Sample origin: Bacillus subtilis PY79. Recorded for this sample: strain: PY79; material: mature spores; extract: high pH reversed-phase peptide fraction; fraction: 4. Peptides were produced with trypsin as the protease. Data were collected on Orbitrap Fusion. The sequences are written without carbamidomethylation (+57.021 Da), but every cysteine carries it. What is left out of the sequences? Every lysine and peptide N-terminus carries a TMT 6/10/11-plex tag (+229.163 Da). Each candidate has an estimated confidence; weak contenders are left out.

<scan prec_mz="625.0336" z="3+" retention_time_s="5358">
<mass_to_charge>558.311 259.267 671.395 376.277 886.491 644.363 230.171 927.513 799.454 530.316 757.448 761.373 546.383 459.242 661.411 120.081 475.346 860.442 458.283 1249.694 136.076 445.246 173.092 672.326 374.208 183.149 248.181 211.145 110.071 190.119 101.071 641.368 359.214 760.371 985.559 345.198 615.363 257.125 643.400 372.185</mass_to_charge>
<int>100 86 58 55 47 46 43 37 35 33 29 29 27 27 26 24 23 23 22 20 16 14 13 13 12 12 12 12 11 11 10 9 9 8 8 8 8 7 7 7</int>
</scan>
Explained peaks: 230.17 -> tag ion; 359.21 -> b1; 376.28 -> y1; 458.28 -> b2; 475.35 -> y2; 546.38 -> y3; 643.40 -> y4-H2O; 644.36 -> b3; 661.41 -> y4; 757.45 -> b4; 886.49 -> b5; 985.56 -> b6
Call: EVWIEVNLDAVK, 0.99
PTMs: only the fixed ones
Precursor mass error: +1.5 ppm
Share of listed intensity explained: 34%
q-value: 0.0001
Source protein: Alanine racemase 2 (alr2, P94494)
Location: 7-18
Neutral mass: 1872.079 Da
Order taken from the database: N7-L8